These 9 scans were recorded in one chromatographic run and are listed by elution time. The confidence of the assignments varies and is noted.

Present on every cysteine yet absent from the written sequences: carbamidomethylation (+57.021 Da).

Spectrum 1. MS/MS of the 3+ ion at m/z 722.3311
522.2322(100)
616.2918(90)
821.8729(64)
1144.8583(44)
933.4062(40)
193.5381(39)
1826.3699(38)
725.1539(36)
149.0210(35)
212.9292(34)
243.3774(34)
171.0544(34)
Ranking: {"RYSDPAQN(deam)GDAASPGSGSNRR via the M+1 peak": "low, 60%"}
Peaks accounted for:
- y13 2+, 616.29
- y17 2+, 821.87
- b4, 522.23
- b8, 933.41

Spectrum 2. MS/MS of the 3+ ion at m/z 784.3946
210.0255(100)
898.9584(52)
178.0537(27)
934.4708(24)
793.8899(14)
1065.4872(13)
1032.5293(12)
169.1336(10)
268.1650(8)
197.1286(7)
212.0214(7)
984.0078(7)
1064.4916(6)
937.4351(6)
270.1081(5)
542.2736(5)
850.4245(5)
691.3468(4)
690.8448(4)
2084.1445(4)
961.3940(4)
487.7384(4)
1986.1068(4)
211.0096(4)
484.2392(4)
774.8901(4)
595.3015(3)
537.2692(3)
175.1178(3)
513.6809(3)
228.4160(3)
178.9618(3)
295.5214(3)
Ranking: {"ASEPVAPLPANDRVGYGGPPSGSR": "fairly high, 90%"}
Formula: C101H159N31O34
Monoisotopic mass: 2350.1666 Da
Share of listed intensity explained: 38%
Peaks accounted for:
- y1, 175.12
- y12 2+, 595.30
- y16 2+, 793.89
- y17 2+, 850.42
- y18 2+, 898.96
- y19 2+, 934.47
- y20 2+, 984.01
- y21 2+, 1032.53
- b5, 484.24
- b3-H2O, 270.11
- b6-H2O, 537.27
- internal PVA, 268.17

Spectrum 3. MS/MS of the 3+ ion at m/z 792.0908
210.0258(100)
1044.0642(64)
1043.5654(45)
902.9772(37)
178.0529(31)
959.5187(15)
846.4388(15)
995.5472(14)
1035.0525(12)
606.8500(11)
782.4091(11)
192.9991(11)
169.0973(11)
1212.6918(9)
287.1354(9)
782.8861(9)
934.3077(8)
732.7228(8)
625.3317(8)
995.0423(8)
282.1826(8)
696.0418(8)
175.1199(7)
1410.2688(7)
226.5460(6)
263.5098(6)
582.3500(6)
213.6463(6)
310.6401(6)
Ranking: {"TGQPAILQTNVFTGGKGNREQR via the M+2 peak": "fairly high, 90%"}
Formula: C100H166N34O33
Monoisotopic mass: 2371.2357 Da
Share of listed intensity explained: 51%
Peaks accounted for:
- y1, 175.12
- y11 2+, 625.33
- y14 2+, 782.41
- y15 2+, 846.44
- y16 2+, 902.98
- y17 2+, 959.52
- y18 2+, 995.04
- y19 2+, 1043.57
- b3, 287.14
- y19-NH3 2+, 1035.05
- internal PAI, 282.18
- y18 2+ isotope, 995.55
- y19 2+ isotope, 1044.06

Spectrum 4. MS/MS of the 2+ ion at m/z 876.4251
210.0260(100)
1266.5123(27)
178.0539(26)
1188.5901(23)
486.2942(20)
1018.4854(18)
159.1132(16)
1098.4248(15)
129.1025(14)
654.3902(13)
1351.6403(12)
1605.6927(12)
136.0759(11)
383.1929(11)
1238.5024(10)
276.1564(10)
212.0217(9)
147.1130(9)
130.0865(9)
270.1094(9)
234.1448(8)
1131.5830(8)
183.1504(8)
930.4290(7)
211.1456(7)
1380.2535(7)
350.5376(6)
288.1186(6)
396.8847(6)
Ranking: {"EASLYGLGENSQAN(deam)GIK": "medium, 65%", "EASLYGLGEN(deam)SQANGIK": "very low, 15%"}
Peaks accounted for, assuming the first:
- y1, 147.11
- y10, 1018.49
- y11, 1131.58
- y12, 1188.59
- y13, 1351.64
- b3, 288.12
- y1-H2O, 129.10
- y1-NH3, 130.09
- b3-H2O, 270.11
- b4-H2O, 383.19
- imm Y, 136.08

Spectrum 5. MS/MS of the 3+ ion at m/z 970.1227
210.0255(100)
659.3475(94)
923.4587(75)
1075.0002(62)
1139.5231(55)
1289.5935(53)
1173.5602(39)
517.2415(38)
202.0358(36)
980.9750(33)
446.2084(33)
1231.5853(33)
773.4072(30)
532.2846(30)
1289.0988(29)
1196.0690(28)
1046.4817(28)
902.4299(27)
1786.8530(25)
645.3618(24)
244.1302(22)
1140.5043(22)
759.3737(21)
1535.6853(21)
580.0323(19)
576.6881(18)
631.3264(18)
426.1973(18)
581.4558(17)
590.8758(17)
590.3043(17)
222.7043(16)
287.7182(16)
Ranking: {"AMKDAIEGMN(deam)GQDLDGRSITVNEAQSR via the M+1 peak": "fairly high, 90%"}
Formula: C116H195N37O46S2
Monoisotopic mass: 2906.3498 Da
Share of listed intensity explained: 59%
Peaks accounted for:
- y12 2+, 659.35
- y14 2+, 773.41
- y17 2+, 923.46
- y18 2+, 980.98
- y19 2+, 1046.48
- y20 2+, 1075.00
- y21 2+, 1139.52
- y22 2+, 1196.07
- y23 2+, 1231.59
- y24 2+, 1289.10
- y25 3+, 902.43
- b4, 446.21
- b5, 517.24
- b7, 759.37
- internal KD, 244.13
- y24 2+ isotope, 1289.59

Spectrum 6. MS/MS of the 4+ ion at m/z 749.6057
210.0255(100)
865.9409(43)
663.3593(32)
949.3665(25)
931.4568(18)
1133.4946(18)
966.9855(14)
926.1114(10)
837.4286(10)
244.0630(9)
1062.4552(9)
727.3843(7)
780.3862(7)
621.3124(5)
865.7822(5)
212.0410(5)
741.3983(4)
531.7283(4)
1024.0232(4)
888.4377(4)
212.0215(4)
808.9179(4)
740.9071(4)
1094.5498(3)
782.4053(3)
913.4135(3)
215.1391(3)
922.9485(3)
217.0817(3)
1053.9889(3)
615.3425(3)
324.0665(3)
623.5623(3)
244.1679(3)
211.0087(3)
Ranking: {"SMDGARDSEIAMGGYQPYHLSTRQPAR via the M+1 peak": "fairly high, 90%"}
Formula: C125H196N40O42S2
Monoisotopic mass: 2993.3872 Da
Share of listed intensity explained: 54%
Peaks accounted for:
- y11 2+, 663.36
- y12 2+, 727.38
- y13 2+, 808.92
- y14 2+, 837.43
- y15 2+, 865.94
- y16 2+, 931.46
- y16 3+, 621.31
- y17 2+, 966.99
- y25 3+, 926.11
- b9, 949.37
- b10, 1062.46
- b10 2+, 531.73
- b11, 1133.49
- y16-NH3 2+, 922.95
- internal SE, 217.08

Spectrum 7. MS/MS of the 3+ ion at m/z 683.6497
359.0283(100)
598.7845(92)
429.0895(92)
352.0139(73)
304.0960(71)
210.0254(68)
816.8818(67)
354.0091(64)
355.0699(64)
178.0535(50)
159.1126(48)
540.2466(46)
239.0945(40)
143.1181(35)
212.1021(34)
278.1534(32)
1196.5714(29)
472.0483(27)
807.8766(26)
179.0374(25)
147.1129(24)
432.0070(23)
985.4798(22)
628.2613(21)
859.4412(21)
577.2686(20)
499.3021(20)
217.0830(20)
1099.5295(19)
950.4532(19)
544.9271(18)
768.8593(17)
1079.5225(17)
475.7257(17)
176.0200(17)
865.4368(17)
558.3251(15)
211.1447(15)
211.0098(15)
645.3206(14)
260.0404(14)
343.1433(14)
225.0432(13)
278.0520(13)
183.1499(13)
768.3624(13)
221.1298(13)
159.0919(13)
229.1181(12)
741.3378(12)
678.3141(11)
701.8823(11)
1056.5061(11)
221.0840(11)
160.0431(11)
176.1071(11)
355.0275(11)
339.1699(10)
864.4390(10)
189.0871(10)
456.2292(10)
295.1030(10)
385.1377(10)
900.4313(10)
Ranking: {"DGMLPN(deam)GDFELGPKPSDMK": "medium, 80%"}
Peaks accounted for:
- y1, 147.11
- y2, 278.15
- y5, 577.27
- y8, 859.44
- y14 2+, 768.36
- y15 2+, 816.88
- b3, 304.10
- y15-H2O 2+, 807.88
- y14 2+ isotope, 768.86

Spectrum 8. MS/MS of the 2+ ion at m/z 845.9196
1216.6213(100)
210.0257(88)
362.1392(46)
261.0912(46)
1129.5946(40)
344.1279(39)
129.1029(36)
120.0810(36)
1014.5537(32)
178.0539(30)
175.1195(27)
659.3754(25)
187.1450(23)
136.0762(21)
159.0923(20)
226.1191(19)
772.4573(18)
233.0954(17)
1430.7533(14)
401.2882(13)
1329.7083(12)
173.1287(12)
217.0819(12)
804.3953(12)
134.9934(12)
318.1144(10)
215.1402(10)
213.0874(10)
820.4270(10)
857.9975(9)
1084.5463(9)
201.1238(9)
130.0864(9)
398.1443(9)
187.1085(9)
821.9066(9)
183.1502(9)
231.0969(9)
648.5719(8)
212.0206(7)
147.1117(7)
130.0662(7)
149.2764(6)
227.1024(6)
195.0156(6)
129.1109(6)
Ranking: {"METLSN(deam)GNAIEELLR": "low, 60%", "METLSN(deam)GNALEELLR": "very low, 35%"}
Peaks accounted for, assuming the first:
- y1, 175.12
- y3, 401.29
- y5, 659.38
- y6, 772.46
- y9, 1014.55
- y10, 1129.59
- y11, 1216.62
- y12, 1329.71
- y13, 1430.75
- b2, 261.09
- b3, 362.14
- b3-H2O, 344.13
- a2, 233.10
- internal LS-CO, 173.13
- internal TL-CO, 187.15
- internal LS, 201.12
- internal ET-H2O, 213.09
- internal TL, 215.14
- internal ET, 231.10

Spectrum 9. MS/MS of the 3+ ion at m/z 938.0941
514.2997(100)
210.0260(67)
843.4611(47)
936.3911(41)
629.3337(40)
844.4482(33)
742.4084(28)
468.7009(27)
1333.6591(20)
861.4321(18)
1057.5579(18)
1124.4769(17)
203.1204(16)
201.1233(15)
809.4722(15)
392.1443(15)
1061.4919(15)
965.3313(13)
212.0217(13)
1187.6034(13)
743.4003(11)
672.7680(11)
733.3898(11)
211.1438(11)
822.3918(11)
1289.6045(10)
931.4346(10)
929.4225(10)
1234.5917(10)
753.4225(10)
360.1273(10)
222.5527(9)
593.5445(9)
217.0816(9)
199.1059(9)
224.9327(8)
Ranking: {"MVDDGSSSADNPTTVFEDVTLDPIER via the M+2 peak": "low, 50%", "MVDDGSSSADN(deam)PTTVFEDVTLDPIER via the M+1 peak": "very low, 10%"}
Peaks accounted for, assuming the first:
- y4, 514.30
- y5, 629.33
- y6, 742.41
- y7, 843.46
- y9, 1057.56
- y11, 1333.66
- a2, 203.12
- precursor-H2O 3+, 931.43
- internal FED, 392.14

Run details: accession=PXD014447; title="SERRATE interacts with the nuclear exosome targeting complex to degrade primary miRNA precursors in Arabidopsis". Species: Arabidopsis thaliana. Co-immunoprecipitation with tagged NEXT complex subunits (ZCCHC8A, ZCCHC8B, RBM7) and SERRATE from Arabidopsis flowers was used to identify interaction partners, compared with control IPs in wild-type Col-0. The study tests whether SERRATE recruits the nuclear exosome targeting complex to degrade primary miRNA precursors. Flowers ground in liquid nitrogen, lysed, anti-GFP or anti-FLAG magnetic microbead IP (μMACS), elution, trypsin digestion; nanoLC-MS/MS on EASY-nanoLC-1000 with Q Exactive Plus; Mascot/Proline, spectral counting. Digested with trypsin.